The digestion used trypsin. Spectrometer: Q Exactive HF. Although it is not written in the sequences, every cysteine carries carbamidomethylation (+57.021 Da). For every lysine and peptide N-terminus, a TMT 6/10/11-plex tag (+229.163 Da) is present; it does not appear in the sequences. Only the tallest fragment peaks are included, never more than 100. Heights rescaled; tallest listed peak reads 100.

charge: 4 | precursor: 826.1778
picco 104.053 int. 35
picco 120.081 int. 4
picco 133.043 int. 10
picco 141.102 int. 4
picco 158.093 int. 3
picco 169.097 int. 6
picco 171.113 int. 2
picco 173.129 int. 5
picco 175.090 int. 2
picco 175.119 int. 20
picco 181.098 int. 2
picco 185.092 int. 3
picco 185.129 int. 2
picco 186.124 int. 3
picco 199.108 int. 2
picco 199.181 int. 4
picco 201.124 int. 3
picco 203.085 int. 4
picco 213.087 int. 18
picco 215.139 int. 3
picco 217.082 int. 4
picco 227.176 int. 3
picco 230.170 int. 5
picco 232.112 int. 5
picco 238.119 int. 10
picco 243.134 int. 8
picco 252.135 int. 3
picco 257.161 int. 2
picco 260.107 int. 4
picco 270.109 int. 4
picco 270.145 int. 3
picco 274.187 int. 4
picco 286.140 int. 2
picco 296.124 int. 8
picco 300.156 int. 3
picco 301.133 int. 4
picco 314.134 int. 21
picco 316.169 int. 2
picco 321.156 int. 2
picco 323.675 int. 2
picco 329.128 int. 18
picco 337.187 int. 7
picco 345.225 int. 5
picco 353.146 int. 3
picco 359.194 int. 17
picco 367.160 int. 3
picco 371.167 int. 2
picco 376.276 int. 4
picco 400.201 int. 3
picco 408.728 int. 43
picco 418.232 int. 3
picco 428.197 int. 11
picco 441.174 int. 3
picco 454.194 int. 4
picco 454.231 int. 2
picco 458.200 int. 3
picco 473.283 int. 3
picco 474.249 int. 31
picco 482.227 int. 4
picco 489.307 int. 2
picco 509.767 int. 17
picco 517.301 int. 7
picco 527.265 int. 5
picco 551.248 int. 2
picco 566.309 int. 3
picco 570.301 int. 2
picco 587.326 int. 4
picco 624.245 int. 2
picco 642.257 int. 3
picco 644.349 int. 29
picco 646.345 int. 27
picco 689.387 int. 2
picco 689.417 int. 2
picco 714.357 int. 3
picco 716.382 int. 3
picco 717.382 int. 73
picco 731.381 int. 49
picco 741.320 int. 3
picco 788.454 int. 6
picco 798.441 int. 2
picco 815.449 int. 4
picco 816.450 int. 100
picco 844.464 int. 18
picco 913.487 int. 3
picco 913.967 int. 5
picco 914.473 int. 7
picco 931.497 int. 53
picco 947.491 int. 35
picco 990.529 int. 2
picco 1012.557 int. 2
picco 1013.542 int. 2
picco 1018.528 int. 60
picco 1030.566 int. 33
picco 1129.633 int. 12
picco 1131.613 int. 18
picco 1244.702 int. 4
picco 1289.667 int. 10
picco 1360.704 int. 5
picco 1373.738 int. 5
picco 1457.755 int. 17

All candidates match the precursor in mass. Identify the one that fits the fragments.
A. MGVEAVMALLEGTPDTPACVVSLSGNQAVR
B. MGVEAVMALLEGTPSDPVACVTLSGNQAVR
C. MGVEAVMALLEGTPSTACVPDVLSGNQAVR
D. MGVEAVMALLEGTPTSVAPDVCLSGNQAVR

The answer is A. How many b and y ions match? 24 for A, 18 for B, 18 for C and 18 for D.

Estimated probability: 0.99
Matched peaks:
- immonium M, 104.05
- immonium C(cam), 133.04
- internal PA-CO, 141.10
- y1-NH3, 158.09
- internal PA, 169.10
- internal AV, 171.11
- internal SL-CO, 173.13
- internal MA-CO, 175.09
- y1, 175.12
- internal TP-H2O, 181.10
- internal PD-CO, 185.09
- internal AL, 185.13
- internal TP, 199.11
- internal LL-CO, 199.18
- internal SL, 201.12
- internal MA, 203.09
- internal PD, 213.09
- internal LE-CO, 215.14
- internal DT, 217.08
- internal LL, 227.18
- cleaved tag, 230.17
- internal CV-CO, 232.11
- internal LE, 243.13
- internal TPA-H2O, 252.14
- y2-NH3, 257.16
- internal CV, 260.11
- internal TPA, 270.15
- y2, 274.19
- internal GVE, 286.14
- internal TPD-H2O, 296.12
- internal VEA, 300.16
- internal TPD, 314.13
- internal MAL, 316.17
- internal PAC, 329.13
- y3, 345.23
- internal GNQA, 371.17
- b2, 418.23
- internal PACV, 428.20
- y4, 473.28
- internal PDTPA, 482.23
- a3, 489.31
- b3, 517.30
- internal PACVV, 527.27
- y5-NH3, 570.30
- y5, 587.33
- internal PDTPAC, 642.26
- y6, 644.35
- b4, 646.35
- a5, 689.39
- y7-NH3, 714.36
- b5, 717.38
- y7, 731.38
- a6, 788.45
- b6-H2O, 798.44
- b6, 816.45
- y8, 844.46
- y9-H2O, 913.49
- y9-NH3, 914.47
- y9, 931.50
- b7, 947.49
- a8, 990.53
- y10-H2O, 1012.56
- y10-NH3, 1013.54
- b8, 1018.53
- y10, 1030.57
- y11, 1129.63
- b9, 1131.61
- b10, 1244.70
- y12, 1289.67
- y13, 1360.70
- b11, 1373.74
- y14, 1457.76